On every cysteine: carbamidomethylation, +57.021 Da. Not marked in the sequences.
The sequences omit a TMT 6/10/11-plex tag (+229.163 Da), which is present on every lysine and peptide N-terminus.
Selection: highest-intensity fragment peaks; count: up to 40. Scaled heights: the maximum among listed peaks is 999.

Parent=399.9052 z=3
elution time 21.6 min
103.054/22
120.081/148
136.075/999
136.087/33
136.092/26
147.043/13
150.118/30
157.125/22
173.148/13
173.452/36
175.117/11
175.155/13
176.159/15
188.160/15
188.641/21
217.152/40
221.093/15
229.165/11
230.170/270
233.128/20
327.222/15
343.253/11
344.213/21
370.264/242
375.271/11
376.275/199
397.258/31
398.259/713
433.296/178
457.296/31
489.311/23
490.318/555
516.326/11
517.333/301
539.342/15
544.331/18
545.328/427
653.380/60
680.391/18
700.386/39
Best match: PAFYGGK
Confidence: 99%
Modified residues: only the fixed ones | Formula: C52[13C]8H90N10[15N]2O13 | Mass error: -1.8 ppm | Explained intensity: 89% | Bond coverage: 6 of 6 | Protein match: V-type proton ATPase catalytic subunit A (VHA-A, O23654) | Location: 2-8 | Taxon: Arabidopsis thaliana | Observed mass: 1196.694 Da
Marked peaks: immonium F at 120.08, immonium Y at 136.08, y1 2+ at 188.64, y2 2+ at 217.15, internal YG at 221.09, intact tag at 230.17, b1 at 327.22, a2 at 370.26, y1 at 376.28, b2 at 398.26, y2 at 433.30, y3 at 490.32, a3 at 517.33, b3 at 545.33, y4 at 653.38

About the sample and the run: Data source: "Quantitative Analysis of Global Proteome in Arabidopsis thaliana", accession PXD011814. organism=Arabidopsis thaliana. The proteins had been digested by trypsin. Setup: Q Exactive, HCD.